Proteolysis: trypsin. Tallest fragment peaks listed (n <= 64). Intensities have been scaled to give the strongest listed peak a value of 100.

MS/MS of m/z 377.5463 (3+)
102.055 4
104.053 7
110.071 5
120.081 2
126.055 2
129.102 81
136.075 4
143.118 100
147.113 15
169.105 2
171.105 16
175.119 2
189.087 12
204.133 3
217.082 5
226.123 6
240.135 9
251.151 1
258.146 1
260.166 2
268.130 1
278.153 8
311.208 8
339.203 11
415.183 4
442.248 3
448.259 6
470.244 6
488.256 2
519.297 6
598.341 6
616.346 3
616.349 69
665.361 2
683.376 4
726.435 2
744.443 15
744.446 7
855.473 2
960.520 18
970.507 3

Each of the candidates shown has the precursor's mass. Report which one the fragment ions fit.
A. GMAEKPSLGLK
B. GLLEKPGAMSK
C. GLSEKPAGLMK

Result: C, GLSEKPAGLMK.

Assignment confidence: secure, 99%
What each peak is: y1 (147.113), y2 (278.153), y4 (448.259), y5 (519.297), y6 (616.349), y7 (744.443), y9 (960.520), b3 (258.146), b7 (683.376), y1-H2O (129.102), y8-H2O (855.473), b3-H2O (240.135), b7-H2O (665.361), a2 (143.118), int(SE-CO) (189.087), int(SE) (217.082), int(PAGL) (339.203), int(PAGLM) (470.244), imm E (102.055), imm M (104.053)